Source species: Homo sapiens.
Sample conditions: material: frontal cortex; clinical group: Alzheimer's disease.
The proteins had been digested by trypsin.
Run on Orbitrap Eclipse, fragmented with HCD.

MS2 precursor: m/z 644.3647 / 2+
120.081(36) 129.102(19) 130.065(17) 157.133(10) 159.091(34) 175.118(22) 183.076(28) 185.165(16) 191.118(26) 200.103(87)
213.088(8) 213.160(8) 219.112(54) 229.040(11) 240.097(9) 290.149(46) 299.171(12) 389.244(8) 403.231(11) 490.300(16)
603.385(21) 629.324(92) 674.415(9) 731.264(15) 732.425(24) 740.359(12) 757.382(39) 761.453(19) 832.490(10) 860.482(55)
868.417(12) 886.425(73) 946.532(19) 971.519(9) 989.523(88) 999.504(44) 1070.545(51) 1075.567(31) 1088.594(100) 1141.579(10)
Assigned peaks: 175.118 = y1 +R, 674.415 = y6, 761.453 = y7 +S, 832.490 = y8 +A, 946.532 = y9 +N, 1075.567 = y10 +E, 213.160 = b2 +VL, 185.165 = a2
Proposed peptide: VLENASSVIVTR
How sure: 0.90
Calculated mass: 1286.7194 Da; Precursor error: -3.5 ppm; Bond coverage: 6 of 11; Residues the ladder does not order: V1-L2, S7-T11
Looks chimeric with: FAALEQPEVER (2+, m/z 644.83): 219.112 = b2, 290.149 = b3, 403.231 = b4, 629.324 = y5, 757.382 = y6, 886.425 = b8, 1070.545 = y9, 1141.579 = y10